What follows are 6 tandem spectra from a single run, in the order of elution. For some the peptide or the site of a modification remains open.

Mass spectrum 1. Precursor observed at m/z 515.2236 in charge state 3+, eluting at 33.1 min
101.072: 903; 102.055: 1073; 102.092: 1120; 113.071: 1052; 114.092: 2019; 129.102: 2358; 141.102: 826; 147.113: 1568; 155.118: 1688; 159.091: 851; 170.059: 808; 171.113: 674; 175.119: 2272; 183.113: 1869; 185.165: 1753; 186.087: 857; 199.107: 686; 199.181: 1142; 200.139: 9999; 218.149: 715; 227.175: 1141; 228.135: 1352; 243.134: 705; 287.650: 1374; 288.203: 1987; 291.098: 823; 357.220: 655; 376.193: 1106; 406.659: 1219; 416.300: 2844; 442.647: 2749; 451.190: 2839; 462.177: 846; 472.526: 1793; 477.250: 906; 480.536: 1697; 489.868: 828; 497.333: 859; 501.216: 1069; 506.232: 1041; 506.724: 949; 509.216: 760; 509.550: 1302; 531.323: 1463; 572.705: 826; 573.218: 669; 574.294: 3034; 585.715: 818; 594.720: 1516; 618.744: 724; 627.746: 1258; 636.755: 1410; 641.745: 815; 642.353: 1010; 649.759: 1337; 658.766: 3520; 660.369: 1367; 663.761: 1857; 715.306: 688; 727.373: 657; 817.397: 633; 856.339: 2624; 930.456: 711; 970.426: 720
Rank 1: unassigned
Precursor neutral mass: 1542.649 Da

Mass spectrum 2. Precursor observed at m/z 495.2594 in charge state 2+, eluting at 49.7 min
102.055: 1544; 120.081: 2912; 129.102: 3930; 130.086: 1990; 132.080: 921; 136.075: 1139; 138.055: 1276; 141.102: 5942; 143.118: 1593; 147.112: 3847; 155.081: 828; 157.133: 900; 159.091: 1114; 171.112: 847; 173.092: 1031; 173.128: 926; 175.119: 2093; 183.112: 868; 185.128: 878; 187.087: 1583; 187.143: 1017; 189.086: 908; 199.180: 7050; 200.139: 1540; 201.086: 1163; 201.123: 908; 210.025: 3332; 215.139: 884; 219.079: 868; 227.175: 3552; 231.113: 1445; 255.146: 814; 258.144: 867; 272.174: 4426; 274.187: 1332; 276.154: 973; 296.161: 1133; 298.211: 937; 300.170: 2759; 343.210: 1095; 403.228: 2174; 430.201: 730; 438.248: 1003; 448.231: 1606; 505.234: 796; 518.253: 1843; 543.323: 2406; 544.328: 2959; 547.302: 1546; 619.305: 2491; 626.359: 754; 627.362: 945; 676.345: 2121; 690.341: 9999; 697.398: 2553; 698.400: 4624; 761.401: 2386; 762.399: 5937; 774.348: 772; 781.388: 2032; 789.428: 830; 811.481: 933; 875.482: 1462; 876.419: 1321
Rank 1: EAIEVAMAR, 0.85
Error: +3.1 ppm; Bonds covered: 5 of 8; Precursor neutral mass: 988.504 Da
Labelled peaks:
* 175.119 = y1
* 448.231 = y4
* 547.302 = y5
* 676.345 = y6
* 789.428 = y7
* 201.086 = b2
* 296.161 = b3-H2O
* 102.055 = a1
* 173.092 = a2

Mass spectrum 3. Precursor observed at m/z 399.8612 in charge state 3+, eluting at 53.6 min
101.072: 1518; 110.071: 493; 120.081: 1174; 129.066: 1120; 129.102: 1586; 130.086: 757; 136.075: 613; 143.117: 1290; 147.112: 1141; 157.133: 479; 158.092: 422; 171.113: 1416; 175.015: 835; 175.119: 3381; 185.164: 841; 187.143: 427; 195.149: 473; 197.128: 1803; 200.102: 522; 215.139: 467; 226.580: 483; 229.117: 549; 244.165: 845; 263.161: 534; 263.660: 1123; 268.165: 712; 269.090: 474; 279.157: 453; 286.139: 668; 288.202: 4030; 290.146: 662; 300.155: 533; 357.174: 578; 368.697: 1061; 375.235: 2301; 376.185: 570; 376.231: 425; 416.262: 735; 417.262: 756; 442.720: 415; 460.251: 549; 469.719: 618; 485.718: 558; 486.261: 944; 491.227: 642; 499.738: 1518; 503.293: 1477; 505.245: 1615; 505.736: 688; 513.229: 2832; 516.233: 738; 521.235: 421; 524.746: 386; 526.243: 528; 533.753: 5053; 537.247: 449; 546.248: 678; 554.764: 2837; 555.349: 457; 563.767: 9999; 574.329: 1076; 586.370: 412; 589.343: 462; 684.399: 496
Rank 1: not identified
Precursor neutral mass: 1196.562 Da

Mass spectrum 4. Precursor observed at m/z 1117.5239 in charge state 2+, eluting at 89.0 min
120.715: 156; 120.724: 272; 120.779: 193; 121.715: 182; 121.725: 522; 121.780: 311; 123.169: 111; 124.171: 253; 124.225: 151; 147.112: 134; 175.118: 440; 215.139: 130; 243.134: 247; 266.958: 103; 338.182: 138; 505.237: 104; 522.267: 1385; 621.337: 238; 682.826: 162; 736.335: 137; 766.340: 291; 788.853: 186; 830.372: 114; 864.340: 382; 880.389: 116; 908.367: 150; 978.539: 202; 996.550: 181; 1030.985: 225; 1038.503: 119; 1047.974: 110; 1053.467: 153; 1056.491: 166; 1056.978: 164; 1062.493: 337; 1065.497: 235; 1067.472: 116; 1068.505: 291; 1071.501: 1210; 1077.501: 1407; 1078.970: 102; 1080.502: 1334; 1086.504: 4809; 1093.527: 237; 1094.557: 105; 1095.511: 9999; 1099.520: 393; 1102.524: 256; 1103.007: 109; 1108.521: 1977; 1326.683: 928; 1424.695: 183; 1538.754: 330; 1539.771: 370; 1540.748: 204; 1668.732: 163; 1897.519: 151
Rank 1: no confident match
Precursor neutral mass: 2233.033 Da

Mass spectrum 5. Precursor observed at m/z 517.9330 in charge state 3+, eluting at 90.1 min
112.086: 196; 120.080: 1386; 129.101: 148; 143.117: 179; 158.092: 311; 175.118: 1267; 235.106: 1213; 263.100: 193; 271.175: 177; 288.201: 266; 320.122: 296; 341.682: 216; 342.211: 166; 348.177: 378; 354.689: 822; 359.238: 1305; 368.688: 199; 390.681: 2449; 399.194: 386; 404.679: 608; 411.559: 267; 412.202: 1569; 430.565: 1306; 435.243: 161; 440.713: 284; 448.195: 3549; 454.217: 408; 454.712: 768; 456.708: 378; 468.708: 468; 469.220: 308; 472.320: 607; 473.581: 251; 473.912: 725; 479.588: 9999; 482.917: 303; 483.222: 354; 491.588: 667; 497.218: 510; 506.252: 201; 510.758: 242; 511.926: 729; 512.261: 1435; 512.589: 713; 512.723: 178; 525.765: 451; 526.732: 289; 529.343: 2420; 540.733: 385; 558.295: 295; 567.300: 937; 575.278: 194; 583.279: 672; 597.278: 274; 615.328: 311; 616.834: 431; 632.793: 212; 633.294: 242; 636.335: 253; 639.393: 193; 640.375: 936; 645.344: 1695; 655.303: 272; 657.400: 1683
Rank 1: TM(+15.99)RRSC(+57.02)SLQQIR, 0.50
Precursor neutral mass: 1550.777 Da
Labelled peaks:
* 175.118 = y1
* 288.201 = y2
* 657.400 = y5
* 404.679 = b6^2+
* 448.195 = b7^2+
* 632.793 = b10^2+
* 158.092 = y1-NH3
* 271.175 = y2-NH3
* 640.375 = y5-NH3
* 511.926 = precursor-H2O^3+
* 112.086 = Imm-R-NH3
* 633.294 = b10^2+ isotope

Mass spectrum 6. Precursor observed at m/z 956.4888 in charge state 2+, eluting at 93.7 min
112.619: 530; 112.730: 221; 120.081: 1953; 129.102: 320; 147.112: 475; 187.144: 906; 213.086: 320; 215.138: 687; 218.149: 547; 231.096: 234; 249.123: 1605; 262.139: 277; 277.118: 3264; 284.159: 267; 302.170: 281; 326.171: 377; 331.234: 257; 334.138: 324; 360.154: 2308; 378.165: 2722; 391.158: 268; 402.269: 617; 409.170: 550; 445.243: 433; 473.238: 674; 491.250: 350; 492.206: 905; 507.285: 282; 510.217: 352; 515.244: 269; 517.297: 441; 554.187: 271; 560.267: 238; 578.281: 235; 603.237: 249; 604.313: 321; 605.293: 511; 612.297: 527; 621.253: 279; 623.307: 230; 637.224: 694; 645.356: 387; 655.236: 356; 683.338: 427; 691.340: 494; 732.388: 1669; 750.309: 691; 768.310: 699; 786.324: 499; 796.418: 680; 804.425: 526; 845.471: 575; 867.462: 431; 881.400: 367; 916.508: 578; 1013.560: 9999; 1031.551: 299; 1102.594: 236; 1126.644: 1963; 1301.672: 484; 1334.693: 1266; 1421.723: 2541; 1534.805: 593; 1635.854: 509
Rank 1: unassigned
Precursor neutral mass: 1910.963 Da

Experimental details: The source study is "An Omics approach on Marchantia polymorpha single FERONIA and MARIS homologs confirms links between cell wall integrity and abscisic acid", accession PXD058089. Sample species: Marchantia polymorpha. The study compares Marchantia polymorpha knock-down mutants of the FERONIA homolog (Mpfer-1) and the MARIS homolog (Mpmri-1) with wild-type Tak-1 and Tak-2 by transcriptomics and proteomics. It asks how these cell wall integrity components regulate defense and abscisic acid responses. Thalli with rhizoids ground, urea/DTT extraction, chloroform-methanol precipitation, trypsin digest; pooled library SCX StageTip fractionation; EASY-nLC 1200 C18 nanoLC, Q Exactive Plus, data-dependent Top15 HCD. Recorded for this sample: run type: fraction series; material: thallus with rhizoids; pooled conditions: Tak-1, Tak-2, Mpfer-1, Mpmri-1; extract: strong cation exchange fractionation; fraction: SCX fraction 6. The protease used was trypsin. MS instrument: Q Exactive Plus | fragmentation: HCD.